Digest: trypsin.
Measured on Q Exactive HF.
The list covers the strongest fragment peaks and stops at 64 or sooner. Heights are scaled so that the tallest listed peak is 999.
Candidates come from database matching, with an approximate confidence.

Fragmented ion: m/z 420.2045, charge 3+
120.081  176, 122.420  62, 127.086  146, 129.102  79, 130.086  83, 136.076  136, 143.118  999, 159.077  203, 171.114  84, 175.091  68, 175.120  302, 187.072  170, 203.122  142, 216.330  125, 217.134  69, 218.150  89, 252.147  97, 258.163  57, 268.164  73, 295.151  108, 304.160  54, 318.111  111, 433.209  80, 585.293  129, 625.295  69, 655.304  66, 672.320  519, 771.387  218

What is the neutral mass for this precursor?
Neutral mass: 1257.592 Da; formula: (m/z − 1.00728) × 3.

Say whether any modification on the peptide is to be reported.
None to report.

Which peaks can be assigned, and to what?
{"a(2)": 143.118, "y(5)": 672.320, "y(1)": 175.120, "y(6)": 771.387, "DA-CO internal": 159.077, "DA internal": 187.072, "y(4)": 585.293, "DAM internal": 318.111, "y(2)-NH3": 295.151, "b(2)": 171.114, "y(5)-NH3": 655.304}

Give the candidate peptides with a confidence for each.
{"GIDAMVSSWHR": 0.99}

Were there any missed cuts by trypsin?
Count: 0.

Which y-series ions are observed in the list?
y1, y4, y5 and y6.

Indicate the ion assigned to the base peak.
m/z 143.118 is due to a(2), that is, the first 2 residues (GI), charge 1+, minus CO.

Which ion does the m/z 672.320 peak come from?
Ion: y(5). m/z: 672.320. Corresponds to the last 5 residues (SSWHR), charge 1+.